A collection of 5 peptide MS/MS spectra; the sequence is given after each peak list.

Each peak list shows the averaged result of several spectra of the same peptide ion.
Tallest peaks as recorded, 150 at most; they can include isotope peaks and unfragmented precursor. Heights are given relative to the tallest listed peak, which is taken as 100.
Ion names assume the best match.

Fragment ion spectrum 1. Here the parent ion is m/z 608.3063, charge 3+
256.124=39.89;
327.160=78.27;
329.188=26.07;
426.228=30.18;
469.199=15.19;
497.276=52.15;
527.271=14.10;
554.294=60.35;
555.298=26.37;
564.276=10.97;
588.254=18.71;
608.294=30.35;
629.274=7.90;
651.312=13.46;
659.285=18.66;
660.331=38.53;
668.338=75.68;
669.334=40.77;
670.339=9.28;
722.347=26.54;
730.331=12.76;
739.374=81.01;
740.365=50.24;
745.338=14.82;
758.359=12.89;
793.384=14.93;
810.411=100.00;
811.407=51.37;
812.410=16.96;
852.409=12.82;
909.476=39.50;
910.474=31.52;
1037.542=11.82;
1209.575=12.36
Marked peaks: 329.19 y3 +PGR, 497.28 y5 +PA, 554.29 y6 +G, 668.34 y7 +N, 739.37 y8 +A, 810.41 y9 +A, 909.48 y10 +V, 1037.54 y12 +GA, 1209.58 y14 +N[Deamidated]G, 256.12 b3 +[Acetyl]-AAA, 327.16 b4 +A, 426.23 b5 +V, 527.27 b6 +T, 651.31 y7-17, 722.35 y8-17, 793.38 y9-17, 740.37 y17-17^2, 608.29 parent^3, 555.30 y6 M+1, 669.33 y7 M+1, 670.34 y7 M+2, 811.41 y9 M+1, 812.41 y9 M+2, 910.47 y10 M+1
Candidate: [Acetyl]-AAAAVTSN[Deamidated]GGAVAANGPAPGR - 99%
Elemental formula: C75H123N25O28 | Backbone bonds with an ion: 13 of 20 | Residues the ladder does not order: A1-A3, N8-G9, G10-A11, P17-A18, P19-R21

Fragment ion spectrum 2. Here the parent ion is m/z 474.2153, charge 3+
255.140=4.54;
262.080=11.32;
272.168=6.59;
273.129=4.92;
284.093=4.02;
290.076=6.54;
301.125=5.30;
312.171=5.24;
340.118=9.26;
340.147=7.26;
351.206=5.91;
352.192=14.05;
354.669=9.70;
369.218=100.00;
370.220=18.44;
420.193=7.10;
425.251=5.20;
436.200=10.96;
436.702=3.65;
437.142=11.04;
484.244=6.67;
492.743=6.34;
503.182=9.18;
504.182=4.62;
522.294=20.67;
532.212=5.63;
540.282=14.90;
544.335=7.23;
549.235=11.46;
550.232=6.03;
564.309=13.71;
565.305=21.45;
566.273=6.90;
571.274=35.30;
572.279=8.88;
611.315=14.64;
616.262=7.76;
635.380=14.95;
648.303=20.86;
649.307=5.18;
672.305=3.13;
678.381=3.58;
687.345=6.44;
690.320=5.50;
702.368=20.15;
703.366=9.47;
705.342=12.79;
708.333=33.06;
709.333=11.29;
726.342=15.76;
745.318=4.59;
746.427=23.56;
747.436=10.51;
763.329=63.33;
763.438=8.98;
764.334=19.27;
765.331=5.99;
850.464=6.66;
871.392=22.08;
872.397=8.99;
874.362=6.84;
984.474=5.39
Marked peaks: 272.17 y2 +PR, 369.22 y3 +P, 484.24 y4 +D, 571.27 y5 +S, 708.33 y6 +H, 354.67 y6^2, 871.39 y7 +Y, 436.20 y7^2, 984.47 y8 +L, 492.74 y8^2, 566.27 y9^2 +F, 290.08 b2 +C[Carbamidomethyl]E, 437.14 b3 +F, 255.14 y2-17, 351.21 y3-18, 352.19 y3-17, 690.32 y6-18, 532.21 b4-18, 262.08 a2, 273.13 int. YH-28, 301.13 int. YH, 340.12 int. HSD, 503.18 int. YHSD, 370.22 y3 M+1, 436.70 y7^2 M+1, 504.18 int. YHSD M+1, 572.28 y5 M+1, 709.33 y6 M+1, 872.40 y7 M+1
Candidate: C[Carbamidomethyl]EFLYHSDPPR - 99%
Elemental formula: C63H89N17O19S | Backbone bonds with an ion: 8 of 10 | Residues the ladder does not order: C1-E2, P10-R11

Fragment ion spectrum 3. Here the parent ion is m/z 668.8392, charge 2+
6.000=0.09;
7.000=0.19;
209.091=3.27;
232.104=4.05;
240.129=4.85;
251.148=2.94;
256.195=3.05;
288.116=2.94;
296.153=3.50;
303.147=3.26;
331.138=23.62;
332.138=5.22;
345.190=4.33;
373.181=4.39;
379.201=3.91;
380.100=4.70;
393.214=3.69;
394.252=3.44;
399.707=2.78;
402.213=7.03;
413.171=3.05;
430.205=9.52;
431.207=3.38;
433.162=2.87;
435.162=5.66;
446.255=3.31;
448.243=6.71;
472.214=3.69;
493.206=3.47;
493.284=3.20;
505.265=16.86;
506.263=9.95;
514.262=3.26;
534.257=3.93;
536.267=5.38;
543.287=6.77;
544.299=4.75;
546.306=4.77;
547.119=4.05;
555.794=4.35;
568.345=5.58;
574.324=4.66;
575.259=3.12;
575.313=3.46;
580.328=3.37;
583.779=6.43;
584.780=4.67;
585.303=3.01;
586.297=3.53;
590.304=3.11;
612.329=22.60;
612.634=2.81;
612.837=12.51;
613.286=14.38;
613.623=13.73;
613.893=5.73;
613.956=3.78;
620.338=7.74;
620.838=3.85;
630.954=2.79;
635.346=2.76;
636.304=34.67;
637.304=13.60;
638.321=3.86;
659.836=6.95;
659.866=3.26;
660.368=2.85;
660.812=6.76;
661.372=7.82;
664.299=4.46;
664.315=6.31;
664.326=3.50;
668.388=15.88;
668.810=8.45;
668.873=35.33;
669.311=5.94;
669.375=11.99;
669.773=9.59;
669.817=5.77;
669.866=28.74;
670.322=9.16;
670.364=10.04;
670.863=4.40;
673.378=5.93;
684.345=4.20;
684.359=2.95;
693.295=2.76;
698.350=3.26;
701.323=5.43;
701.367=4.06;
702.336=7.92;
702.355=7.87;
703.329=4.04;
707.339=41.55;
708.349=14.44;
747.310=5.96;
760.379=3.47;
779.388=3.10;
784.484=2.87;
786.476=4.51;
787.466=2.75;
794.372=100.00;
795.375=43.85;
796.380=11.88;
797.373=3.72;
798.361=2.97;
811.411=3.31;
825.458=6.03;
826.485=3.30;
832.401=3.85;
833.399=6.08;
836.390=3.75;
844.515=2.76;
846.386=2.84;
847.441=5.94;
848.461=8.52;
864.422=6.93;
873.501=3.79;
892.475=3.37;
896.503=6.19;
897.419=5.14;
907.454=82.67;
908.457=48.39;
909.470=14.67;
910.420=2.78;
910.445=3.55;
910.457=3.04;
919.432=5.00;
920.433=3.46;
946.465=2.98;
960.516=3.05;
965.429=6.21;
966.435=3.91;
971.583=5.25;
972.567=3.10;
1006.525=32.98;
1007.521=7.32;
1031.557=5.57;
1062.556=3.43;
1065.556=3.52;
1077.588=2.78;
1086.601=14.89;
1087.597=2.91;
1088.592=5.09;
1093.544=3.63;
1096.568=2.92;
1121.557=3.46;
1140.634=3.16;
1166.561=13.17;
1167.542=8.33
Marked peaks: 448.24 y4, 505.27 y5 +G, 636.30 y6 +M, 707.34 y7 +A, 794.37 y8 +S, 907.45 y9 +L, 1006.53 y10 +V, 1166.56 y11 +C[Carbamidomethyl], 583.78 y11^2, 331.14 b3 +AVC[Carbamidomethyl], 430.21 b4 +V, 543.29 b5 +L, 832.40 b8 +SAM, 575.26 y11-17^2, 303.15 a3, 402.21 a4, 373.18 int. C[Carbamidomethyl]VL, 332.14 b3 M+1, 431.21 b4 M+1, 506.26 y5 M+1, 544.30 b5 M+1, 637.30 y6 M+1, 708.35 y7 M+1, 795.38 y8 M+1, 796.38 y8 M+2, 797.37 y8 M+3, 908.46 y9 M+1, 909.47 y9 M+2, 1007.52 y10 M+1
Candidate: AVC[Carbamidomethyl]VLSAMGSVSR - 99%
Elemental formula: C54H97N17O18S2 | Backbone bonds with an ion: 8 of 12 | Residues the ladder does not order: A1-V2, S10-R13

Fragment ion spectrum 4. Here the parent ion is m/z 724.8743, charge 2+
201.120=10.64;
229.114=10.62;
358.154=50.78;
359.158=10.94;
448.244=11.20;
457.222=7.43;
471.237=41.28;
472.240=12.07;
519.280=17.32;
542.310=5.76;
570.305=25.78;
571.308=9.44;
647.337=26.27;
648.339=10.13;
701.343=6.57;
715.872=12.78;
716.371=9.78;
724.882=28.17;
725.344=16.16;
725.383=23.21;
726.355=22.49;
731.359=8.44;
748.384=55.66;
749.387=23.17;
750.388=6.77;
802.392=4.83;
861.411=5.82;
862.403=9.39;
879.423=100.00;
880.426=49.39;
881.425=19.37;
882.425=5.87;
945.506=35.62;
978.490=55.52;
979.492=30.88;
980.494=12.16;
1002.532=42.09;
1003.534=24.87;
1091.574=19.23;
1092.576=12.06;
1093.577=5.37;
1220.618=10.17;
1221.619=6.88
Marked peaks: 448.24 y4, 519.28 y5 +A, 647.34 y6 +Q, 748.38 y7 +T, 879.42 y8 +M, 978.49 y9 +V, 1091.57 y10 +L, 1220.62 y11 +E, 229.11 b2 +DI, 358.15 b3 +E, 471.24 b4 +L, 570.31 b5 +V, 701.34 b6 +M, 802.39 b7 +T, 731.36 y7-17, 861.41 y8-18, 862.40 y8-17, 201.12 a2, 542.31 a5, 359.16 b3 M+1, 472.24 b4 M+1, 571.31 b5 M+1, 648.34 y6 M+1, 749.39 y7 M+1, 750.39 y7 M+2, 880.43 y8 M+1, 881.43 y8 M+2, 882.43 y8 M+3, 979.49 y9 M+1, 980.49 y9 M+2, 1092.58 y10 M+1, 1093.58 y10 M+2, 1221.62 y11 M+1
Candidate: DIELVMTQASVSR - 99%
Elemental formula: C60H105N17O22S | Backbone bonds with an ion: 8 of 12 | Residues the ladder does not order: D1-I2, S10-R13

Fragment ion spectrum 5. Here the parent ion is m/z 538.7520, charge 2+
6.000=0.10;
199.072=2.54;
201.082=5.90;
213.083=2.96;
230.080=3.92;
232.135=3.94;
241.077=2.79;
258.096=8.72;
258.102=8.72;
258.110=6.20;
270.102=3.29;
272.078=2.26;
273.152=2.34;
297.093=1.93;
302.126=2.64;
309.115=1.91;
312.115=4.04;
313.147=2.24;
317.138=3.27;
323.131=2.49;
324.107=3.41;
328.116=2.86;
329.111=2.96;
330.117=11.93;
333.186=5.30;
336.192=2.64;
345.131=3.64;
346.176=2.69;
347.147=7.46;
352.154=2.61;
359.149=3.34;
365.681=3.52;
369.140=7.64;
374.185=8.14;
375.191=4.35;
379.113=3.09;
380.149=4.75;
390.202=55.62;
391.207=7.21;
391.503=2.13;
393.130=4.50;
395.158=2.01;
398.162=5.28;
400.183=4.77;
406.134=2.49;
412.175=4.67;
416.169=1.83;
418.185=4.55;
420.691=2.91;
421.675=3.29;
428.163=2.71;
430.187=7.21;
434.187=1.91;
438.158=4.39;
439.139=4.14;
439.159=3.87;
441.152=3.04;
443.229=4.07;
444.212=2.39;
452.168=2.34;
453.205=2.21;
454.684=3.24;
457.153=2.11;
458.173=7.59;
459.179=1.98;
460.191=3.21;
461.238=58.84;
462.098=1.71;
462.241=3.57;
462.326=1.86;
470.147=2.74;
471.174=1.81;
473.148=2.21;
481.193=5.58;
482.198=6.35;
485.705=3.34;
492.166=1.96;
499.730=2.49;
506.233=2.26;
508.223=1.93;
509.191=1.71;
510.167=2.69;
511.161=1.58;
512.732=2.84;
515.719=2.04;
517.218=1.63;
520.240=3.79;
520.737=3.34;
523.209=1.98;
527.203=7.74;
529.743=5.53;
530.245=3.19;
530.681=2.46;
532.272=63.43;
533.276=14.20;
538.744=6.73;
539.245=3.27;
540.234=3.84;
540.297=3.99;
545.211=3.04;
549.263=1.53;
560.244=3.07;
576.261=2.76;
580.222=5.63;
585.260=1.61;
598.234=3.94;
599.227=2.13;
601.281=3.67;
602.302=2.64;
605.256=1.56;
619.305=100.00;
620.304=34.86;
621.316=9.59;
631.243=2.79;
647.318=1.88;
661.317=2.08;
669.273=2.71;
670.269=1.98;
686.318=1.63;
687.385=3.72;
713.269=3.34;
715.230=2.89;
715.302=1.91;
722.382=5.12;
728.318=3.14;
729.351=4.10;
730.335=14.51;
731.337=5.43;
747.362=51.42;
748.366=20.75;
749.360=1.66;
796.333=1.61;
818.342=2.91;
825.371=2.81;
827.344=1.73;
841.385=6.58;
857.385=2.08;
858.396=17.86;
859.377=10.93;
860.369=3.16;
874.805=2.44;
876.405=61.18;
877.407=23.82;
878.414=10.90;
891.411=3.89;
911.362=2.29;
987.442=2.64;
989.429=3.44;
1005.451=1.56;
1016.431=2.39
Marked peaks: 232.14 y2 +GR, 333.19 y3 +T, 390.20 y4 +G, 461.24 y5 +A, 532.27 y6 +A, 619.31 y7 +S, 747.36 y8 +Q, 374.19 y8^2, 876.41 y9 +E, 1005.45 y10 +E, 201.08 b2 +AE, 330.12 b3 +E, 458.17 b4 +Q, 545.21 b5 +S, 443.23 y5-18, 444.21 y5-17, 601.28 y7-18, 729.35 y8-18, 730.34 y8-17, 858.40 y9-18, 859.38 y9-17, 430.19 y9-17^2, 987.44 y10-18, 312.12 b3-18, 441.15 b4-17, 527.20 b5-18, 598.23 b6-18, 599.23 b6-17, 669.27 b7-18, 827.34 b9-18, 302.13 a3, 517.22 a5, 529.74 parent-18^2, 538.74 parent^2, 258.10 int. EQ, 345.13 int. EQS, 416.17 int. EQSA, 391.21 y4 M+1, 459.18 b4 M+1, 462.24 y5 M+1, 530.25 parent-18^2 M+1, 533.28 y6 M+1, 539.25 parent^2 M+1, 620.30 y7 M+1, 621.32 y7 M+2, 670.27 b7-18 M+1, 731.34 y8-17 M+1, 748.37 y8 M+1, 749.36 y8 M+2, 860.37 y9-17 M+1, 877.41 y9 M+1, 878.41 y9 M+2
Candidate: AEEQSAAGTGR - 99%
Elemental formula: C41H69N15O19 | Backbone bonds with an ion: 9 of 10 | Residues the ladder does not order: G10-R11

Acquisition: Species sampled: Zea mays. Precursors were fragmented using CID.